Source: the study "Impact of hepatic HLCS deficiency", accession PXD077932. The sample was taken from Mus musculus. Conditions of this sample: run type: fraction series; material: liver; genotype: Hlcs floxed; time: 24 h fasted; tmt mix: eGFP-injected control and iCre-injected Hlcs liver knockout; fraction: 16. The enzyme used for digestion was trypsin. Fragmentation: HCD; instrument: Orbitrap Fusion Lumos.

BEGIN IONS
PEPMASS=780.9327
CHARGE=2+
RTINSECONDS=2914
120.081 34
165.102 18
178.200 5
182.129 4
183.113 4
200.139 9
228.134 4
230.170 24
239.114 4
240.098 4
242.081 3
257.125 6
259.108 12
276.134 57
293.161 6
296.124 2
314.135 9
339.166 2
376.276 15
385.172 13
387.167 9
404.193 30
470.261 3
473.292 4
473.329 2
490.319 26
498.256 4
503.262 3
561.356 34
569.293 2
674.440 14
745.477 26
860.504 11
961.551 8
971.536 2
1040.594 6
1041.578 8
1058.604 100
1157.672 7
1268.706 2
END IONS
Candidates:
#1 FQQVPTDALANK[TMT6plex] (99%)
Modifications: a TMT 6/10/11-plex tag on K12
Calculated monoisotopic mass: 1559.8510 Da
Precursor mass error: -0.1 ppm
Explained intensity: 89%
Backbone bonds with an ion: 10 of 11
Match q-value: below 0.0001
Measured neutral mass: 1559.851 Da
Peak identities:
1058.604 y8
276.134 b2
561.356 y3
120.081 immonium F
404.193 b3
745.477 y5
490.319 y2
230.170 tag ion
376.276 y1
674.440 y4
385.172 int. PTDA
259.108 b2-NH3
860.504 y6
200.139 int. QV-CO
314.135 int. PTD
387.167 b3-NH3
961.551 y7
1041.578 y8-NH3
1157.672 y9
1040.594 y8-H2O
257.125 int. QQ
228.134 int. QV
498.256 int. PTDAL
473.292 y2-NH3
503.262 b4
296.124 int. PTD-H2O
569.293 int. PTDALA
1268.706 y10-NH3